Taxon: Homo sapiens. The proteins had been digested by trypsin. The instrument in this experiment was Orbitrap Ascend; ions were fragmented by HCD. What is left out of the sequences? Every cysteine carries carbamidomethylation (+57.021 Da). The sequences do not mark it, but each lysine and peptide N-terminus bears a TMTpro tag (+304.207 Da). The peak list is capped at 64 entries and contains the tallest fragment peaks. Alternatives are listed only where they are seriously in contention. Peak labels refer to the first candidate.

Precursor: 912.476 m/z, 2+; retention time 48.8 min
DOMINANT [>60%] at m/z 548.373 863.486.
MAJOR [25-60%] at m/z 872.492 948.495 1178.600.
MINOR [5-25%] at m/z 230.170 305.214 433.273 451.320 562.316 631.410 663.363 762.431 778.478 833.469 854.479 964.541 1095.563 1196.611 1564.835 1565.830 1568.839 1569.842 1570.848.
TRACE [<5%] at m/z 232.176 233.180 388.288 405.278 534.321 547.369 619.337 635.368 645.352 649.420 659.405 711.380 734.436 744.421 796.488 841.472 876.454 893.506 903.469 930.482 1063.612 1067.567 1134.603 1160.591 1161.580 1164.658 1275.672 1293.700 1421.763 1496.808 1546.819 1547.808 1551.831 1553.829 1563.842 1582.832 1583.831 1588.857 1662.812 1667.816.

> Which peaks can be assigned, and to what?
  451.320 y1+ +K
  548.373 y2+ +P
  876.454 y4+ +FT[Phospho]
  1161.580 y7+ +VAD
  433.273 b1+ +Q
  562.316 b2+ +E
  663.363 b3+ +T
  762.431 b4+ +V
  833.469 b5+ +A
  948.495 b6+ +D
  1095.563 b7+ +F
  631.410 y3-H3PO4+
  711.380 y3-H2O+
  778.478 y4-H3PO4+
  893.506 y5-H3PO4+
  964.541 y6-H3PO4+
  1063.612 y7-H3PO4+
  1164.658 y8-H3PO4+
  1293.700 y9-H3PO4+
  645.352 b3-H2O+
  744.421 b4-H2O+
  930.482 b6-H2O+
  1178.600 b8-H3PO4+
  405.278 a1+
  534.321 a2+
  635.368 a3+
  734.436 a4+
  1067.567 a7+
  863.486 precursor-H3PO4++
  903.469 precursor-H2O++
  305.214 tag ion

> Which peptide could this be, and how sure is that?
QETVADFT[Phospho]PK - secure, 99%

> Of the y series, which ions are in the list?
y1, y2, y4 and y7.